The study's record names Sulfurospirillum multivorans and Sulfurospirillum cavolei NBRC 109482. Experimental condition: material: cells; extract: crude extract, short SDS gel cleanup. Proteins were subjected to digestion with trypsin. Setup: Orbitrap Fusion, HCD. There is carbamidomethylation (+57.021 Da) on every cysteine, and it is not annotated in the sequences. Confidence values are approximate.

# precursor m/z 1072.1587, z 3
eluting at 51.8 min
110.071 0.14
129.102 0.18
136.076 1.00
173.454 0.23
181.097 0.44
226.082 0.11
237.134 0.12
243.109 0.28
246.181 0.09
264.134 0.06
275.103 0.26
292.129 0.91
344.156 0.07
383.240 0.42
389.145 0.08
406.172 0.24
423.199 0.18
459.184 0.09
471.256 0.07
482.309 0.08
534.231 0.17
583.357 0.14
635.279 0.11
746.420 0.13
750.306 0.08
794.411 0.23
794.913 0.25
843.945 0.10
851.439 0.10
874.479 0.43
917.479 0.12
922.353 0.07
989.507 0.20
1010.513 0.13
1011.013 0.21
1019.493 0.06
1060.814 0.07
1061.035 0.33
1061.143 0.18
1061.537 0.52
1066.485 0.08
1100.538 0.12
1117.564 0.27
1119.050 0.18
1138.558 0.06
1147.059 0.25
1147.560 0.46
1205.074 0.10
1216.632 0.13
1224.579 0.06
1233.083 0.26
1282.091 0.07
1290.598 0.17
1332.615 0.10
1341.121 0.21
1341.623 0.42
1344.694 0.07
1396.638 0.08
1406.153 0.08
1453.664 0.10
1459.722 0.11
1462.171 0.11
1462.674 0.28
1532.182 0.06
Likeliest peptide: YQNQTDGDGN(deam)TGEFVKDQVQDGAYTVHVK
Probability correct: 0.98
PTMs: deamidation on N10
Intensity explained: 85%
Backbone bonds with an ion: 22 of 28
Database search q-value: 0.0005
Source protein: Porin (SMUL_3013, A0AA86DZD5)
Taxon: Sulfurospirillum multivorans
Fragment ions:
imm(H): 110.071
y1-H2O: 129.102
imm(Y): 136.076
int. VH: 237.134
int. QN: 243.109
y2: 246.181
a2: 264.134
b2-NH3: 275.103
b2: 292.129
int. NQT: 344.156
y3: 383.240
b3-NH3: 389.145
b3: 406.172
int. NQTD: 459.184
int. VKDQ: 471.256
y4: 482.309
b4: 534.231
y5: 583.357
b5: 635.279
y6: 746.420
b6: 750.306
y14++: 794.411
y14++ 13C: 794.913
y15++: 843.945
y8: 874.479
y16++: 917.479
b8: 922.353
y9: 989.507
y18++: 1010.513
y18++ 13C: 1011.013
y19++: 1061.035
y19++ 13C: 1061.537
parent-NH3+++: 1066.485
y10-NH3: 1100.538
y10: 1117.564
y21++: 1147.059
y21++ 13C: 1147.560
y11: 1216.632
y23-NH3++: 1224.579
y23++: 1233.083
y24-NH3++: 1282.091
y24++: 1290.598
y25-NH3++: 1332.615
y25++: 1341.121
y25++ 13C: 1341.623
y12: 1344.694
y26-NH3++: 1396.638
y27-NH3++: 1453.664
y13: 1459.722
y27++: 1462.171
y27++ 13C: 1462.674